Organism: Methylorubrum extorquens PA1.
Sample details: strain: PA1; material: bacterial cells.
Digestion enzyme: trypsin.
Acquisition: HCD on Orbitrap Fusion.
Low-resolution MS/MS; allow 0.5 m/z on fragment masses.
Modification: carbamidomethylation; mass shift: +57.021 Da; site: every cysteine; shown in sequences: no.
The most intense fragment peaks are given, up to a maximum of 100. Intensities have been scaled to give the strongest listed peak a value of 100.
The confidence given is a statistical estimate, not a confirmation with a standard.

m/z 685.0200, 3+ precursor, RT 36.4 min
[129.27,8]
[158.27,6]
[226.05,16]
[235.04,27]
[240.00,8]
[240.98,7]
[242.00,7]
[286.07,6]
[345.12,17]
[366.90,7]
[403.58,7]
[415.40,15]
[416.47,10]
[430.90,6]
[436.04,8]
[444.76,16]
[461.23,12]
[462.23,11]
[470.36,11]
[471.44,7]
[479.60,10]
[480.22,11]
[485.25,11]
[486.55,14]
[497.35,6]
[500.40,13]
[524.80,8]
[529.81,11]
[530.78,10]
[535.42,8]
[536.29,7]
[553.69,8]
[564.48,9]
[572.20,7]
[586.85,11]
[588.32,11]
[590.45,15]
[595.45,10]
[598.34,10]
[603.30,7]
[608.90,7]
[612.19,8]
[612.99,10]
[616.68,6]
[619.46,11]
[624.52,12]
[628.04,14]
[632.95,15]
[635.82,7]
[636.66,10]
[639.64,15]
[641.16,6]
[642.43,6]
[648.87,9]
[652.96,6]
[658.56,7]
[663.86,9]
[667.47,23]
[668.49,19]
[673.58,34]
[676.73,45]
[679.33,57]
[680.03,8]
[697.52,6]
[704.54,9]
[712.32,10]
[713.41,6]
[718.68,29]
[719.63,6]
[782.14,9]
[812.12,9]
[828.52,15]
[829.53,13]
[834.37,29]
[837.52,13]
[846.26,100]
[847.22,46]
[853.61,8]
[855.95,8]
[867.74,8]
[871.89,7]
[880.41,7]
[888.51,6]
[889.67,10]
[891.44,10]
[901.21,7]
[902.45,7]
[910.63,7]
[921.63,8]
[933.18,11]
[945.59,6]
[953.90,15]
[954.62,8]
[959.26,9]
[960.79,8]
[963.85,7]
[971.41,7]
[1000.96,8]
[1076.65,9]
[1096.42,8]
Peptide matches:
#1 HPQPPFTTSTLQQEASRK | 0.99
Molecular formula: C89H141N27O29 | Calculated mass: 2052.0389 Da | Bonds covered: 8 of 17 | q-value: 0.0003 | Source protein: DNA topoisomerase 1 (topA, A0AAX3WAC4) | Organism: Methylorubrum extorquens | Precursor neutral mass: 2052.038 Da
Ion assignments: [(235.04, "b2"), (345.12, "b3-H2O"), (461.23, "y4"), (497.35, "b9^2"), (564.48, "y15^3"), (590.45, "y5"), (595.45, "b11-H2O^2"), (639.64, "y17^3"), (679.33, "precursor-H2O^3"), (704.54, "b6"), (828.52, "y7-H2O"), (846.26, "y15^2 or y7"), (888.51, "b8-H2O"), (953.90, "b17^2")]